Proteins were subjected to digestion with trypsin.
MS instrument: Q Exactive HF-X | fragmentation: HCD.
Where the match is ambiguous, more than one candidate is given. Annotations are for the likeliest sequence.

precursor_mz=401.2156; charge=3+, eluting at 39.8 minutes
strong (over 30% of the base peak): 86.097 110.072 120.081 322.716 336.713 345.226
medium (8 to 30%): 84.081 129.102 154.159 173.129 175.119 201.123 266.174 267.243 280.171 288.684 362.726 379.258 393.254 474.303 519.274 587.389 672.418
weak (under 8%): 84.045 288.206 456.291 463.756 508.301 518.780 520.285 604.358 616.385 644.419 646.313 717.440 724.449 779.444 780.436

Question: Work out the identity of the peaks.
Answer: 175.119 y1+ +R | 288.206 y2+ +L | 474.303 y4+ +SV | 587.389 y5+ +L | 724.449 y6+ +H | 362.726 y6++ | 463.756 y8++ +SD | 456.291 y4-H2O+ | 518.780 y9-H2O++ | 519.274 y9-NH3++ | 173.129 int LS-CO | 201.123 int LS | 84.045 immonium Q-NH3 | 86.097 immonium L/I | 110.072 immonium H | 120.081 immonium F

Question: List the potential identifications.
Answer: FQSDHLSVLR, very high

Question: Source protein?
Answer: DENN domain-containing protein 2A (Dennd2a, Q8C4S8), residues 154 to 163.

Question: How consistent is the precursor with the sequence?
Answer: The error is -0.1 ppm relative to the theoretical m/z of 401.2157.

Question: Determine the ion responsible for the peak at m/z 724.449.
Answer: The ion y6+ gives the peak at m/z 724.449; it corresponds to the last 6 residues (HLSVLR), charge 1+.

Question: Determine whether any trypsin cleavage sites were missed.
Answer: Count: 0.